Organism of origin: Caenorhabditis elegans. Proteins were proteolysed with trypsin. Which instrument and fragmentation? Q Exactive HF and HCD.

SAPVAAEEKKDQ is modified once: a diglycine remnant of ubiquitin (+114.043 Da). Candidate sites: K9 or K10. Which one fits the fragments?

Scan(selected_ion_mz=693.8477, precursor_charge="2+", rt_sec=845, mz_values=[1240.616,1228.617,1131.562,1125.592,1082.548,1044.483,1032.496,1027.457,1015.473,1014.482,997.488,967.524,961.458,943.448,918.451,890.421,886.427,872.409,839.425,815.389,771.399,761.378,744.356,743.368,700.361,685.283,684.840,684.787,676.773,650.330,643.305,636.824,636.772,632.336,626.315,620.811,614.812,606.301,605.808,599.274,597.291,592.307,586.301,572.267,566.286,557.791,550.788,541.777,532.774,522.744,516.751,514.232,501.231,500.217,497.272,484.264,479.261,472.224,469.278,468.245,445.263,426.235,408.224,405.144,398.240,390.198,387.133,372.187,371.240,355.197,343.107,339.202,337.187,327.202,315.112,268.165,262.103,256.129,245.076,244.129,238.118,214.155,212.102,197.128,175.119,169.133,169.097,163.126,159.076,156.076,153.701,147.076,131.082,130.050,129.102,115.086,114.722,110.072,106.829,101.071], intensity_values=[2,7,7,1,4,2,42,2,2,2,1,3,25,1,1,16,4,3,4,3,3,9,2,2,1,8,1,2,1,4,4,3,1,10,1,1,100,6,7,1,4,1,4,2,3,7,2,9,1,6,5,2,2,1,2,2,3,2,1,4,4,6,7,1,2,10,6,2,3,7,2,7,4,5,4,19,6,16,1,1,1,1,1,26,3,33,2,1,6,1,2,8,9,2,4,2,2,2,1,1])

y3+ at 390.198 and b9+ at 997.488 can be explained by K9 but not by K10. Result: site K9, SAPVAAEEK[+114.0429]KDQ.

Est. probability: 98%
Marked peaks:
  147.076 y1+ +Q
  262.103 y2+ +D
  390.198 y3+ +K
  632.336 y4+ +K[+114.0429]
  761.378 y5+ +E
  890.421 y6+ +E
  961.458 y7+ +A
  1032.496 y8+ +A
  516.751 y8++
  1131.562 y9+ +V
  566.286 y9++
  1228.617 y10+ +P
  614.812 y10++
  650.330 y11++ +A
  159.076 b2+ +SA
  256.129 b3+ +P
  355.197 b4+ +V
  426.235 b5+ +A
  497.272 b6+ +A
  626.315 b7+ +E
  997.488 b9+ +EK[+114.0429]
  1125.592 b10+ +K
  1240.616 b11+ +D
  620.811 b11++
  130.050 y1-NH3+
  245.076 y2-NH3+
  372.187 y3-H2O+
  743.368 y5-H2O+
  744.356 y5-NH3+
  872.409 y6-H2O+
  943.448 y7-H2O+
  472.224 y7-H2O++
  1014.482 y8-H2O+
  1015.473 y8-NH3+
  605.808 y10-H2O++
  606.301 y10-NH3++
  238.118 b3-H2O+
  337.187 b4-H2O+
  408.224 b5-H2O+
  479.261 b6-H2O+
  131.082 a2+
  327.202 a4+
  398.240 a5+
  469.278 a6+
  684.840 precursor-H2O++
  169.097 int. AP
  169.133 int. PV-CO
  197.128 int. PV
  244.129 int. KD
  268.165 int. APV
  339.202 int. APVA
  371.240 int. K[+114.0429]K
  468.245 int. PVAAE
  501.231 int. EEK[+114.0429]
  572.267 int. AEEK[+114.0429]
  597.291 int. PVAAEE
  101.071 imm(Q)